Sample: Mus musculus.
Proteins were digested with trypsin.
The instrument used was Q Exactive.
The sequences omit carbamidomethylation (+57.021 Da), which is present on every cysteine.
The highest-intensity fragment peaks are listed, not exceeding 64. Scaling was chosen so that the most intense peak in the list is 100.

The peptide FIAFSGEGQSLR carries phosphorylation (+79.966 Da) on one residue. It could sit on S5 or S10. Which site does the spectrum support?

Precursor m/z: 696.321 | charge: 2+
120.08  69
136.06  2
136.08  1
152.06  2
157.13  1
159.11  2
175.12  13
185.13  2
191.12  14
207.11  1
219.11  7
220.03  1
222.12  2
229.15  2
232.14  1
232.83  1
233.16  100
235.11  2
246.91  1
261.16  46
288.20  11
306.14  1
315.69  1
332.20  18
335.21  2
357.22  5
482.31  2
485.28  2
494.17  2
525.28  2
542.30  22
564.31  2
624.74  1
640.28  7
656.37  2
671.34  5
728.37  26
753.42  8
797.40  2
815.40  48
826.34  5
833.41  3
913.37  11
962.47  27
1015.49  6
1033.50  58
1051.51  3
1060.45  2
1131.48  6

Localization to S10 is in line with y5 at 640.28 and y7 at 826.34; localization to S5 is not. So it is S10: FIAFSGEGQS(ph)LR.

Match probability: 99%
Interpreted peaks:
120.08 Imm-F
157.13 int(IA-CO)
175.12 y1
185.13 int(IA)
191.12 int(AF-CO)
207.11 int(FS-CO)
219.11 int(AF)
233.16 a2
235.11 int(FS)
261.16 b2
288.20 y2
306.14 int(AFS)
332.20 b3
357.22 y3-H3PO4
485.28 y4-H3PO4
542.30 y5-H3PO4
640.28 y5
671.34 y6-H3PO4
728.37 y7-H3PO4
815.40 y8-H3PO4
826.34 y7
913.37 y8
962.47 y9-H3PO4
1033.50 y10-H3PO4
1060.45 y9
1131.48 y10